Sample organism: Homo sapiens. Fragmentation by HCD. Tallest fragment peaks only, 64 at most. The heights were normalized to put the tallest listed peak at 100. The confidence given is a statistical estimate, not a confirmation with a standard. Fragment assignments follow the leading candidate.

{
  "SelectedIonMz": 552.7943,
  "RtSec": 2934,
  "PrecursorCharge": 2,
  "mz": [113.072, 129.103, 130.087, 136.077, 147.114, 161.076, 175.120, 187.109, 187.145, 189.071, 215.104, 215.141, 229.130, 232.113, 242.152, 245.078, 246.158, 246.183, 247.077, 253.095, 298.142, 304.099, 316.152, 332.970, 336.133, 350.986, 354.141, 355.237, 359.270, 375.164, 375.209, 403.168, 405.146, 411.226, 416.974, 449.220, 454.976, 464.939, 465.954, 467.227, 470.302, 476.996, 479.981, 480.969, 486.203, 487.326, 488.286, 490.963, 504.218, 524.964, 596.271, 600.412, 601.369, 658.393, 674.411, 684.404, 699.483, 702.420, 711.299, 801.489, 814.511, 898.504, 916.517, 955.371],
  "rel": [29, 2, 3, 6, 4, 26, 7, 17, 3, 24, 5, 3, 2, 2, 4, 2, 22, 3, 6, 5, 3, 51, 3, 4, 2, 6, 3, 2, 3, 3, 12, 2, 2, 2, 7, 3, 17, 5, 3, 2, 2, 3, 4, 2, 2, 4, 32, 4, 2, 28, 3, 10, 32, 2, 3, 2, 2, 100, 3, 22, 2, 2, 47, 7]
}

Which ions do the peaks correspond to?
702.420 y6
304.099 b3
916.517 y8
601.369 y5
488.286 y4
161.076 a2
189.071 b2
801.489 y7
246.158 y2
187.109 internal-DV-CO
175.120 y1
247.077 internal-MD
215.104 internal-DV
187.145 internal-TL-CO
298.142 internal-DVT-H2O
215.141 internal-TL
316.152 internal-DVT
898.504 y8-H2O
504.218 b5
403.168 b4
229.130 y2-NH3
684.404 y6-H2O
486.203 b5-H2O

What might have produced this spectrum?
1) GMDVTLLEAR (0.99)

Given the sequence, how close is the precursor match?
Taking 552.7895 as the calculated m/z, the error equals +8.6 ppm.

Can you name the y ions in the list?
y1, y2, y4, y5, y6, y7 and y8.

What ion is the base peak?
m/z 702.420 represents y6, namely the last 6 residues (TLLEAR), charge 1+.

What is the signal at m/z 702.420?
The ion y6 gives the peak at m/z 702.420; it corresponds to the last 6 residues (TLLEAR), charge 1+.